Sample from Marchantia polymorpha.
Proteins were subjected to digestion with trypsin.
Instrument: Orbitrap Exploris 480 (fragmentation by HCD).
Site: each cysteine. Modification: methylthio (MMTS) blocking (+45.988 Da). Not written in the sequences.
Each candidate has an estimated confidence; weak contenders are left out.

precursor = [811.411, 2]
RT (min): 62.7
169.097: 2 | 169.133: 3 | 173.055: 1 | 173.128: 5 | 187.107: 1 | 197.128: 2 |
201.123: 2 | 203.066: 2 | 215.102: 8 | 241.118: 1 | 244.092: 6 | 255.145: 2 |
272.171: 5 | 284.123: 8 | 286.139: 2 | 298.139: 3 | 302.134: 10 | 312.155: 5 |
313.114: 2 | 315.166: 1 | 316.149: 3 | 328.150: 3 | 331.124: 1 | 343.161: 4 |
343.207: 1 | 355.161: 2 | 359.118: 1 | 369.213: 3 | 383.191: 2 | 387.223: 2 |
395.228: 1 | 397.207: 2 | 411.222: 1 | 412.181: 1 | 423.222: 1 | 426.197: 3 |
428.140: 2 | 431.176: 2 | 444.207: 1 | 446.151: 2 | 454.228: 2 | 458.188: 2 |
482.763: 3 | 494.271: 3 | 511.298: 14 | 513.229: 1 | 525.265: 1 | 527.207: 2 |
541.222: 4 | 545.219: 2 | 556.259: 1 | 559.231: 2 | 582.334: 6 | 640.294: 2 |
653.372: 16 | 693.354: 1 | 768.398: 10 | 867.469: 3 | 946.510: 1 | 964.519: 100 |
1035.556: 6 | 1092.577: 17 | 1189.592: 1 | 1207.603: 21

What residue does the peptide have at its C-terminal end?
R = arginine.

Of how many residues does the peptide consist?
Number of residues: 17.

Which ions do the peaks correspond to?
169.097 [AP internal], 169.133 [PV-CO internal], 173.055 [DG internal], 173.128 [SI-CO internal], 187.107 [a(2)], 197.128 [PV internal], 201.123 [SI internal], 203.066 [DS internal], 215.102 [b(2)], 244.092 [DGA internal], 255.145 [y(2)-NH3], 272.171 [y(2)], 284.123 [b(3)-H2O], 286.139 [IDG internal], 298.139 [DSI-H2O internal], 302.134 [b(3)], 312.155 [PVD internal], 316.149 [DSI internal], 343.207 [y(3)], 355.161 [DAAP internal], 383.191 [APVD internal], 397.207 [b(4)-H2O], 431.176 [DSID internal], 454.228 [PVDAA internal], 482.763 [y(10)^2], 494.271 [y(5)-NH3], 511.298 [y(5)], 582.334 [y(6)], 640.294 [b(7)-H2O], 653.372 [y(7)], 768.398 [y(8)], 867.469 [y(9)], 946.510 [y(10)-H2O], 964.519 [y(10)], 1035.556 [y(11)], 1092.577 [y(12)], 1189.592 [y(13)-H2O], 1207.603 [y(13)]

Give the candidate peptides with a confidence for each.
VDSIDGAPVDAAPAAPR (0.99)

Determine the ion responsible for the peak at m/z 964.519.
For m/z 964.519, the assignment is y(10): the last 10 residues (PVDAAPAAPR), charge 1+.

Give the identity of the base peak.
m/z 964.519, ion y(10), the last 10 residues (PVDAAPAAPR), charge 1+.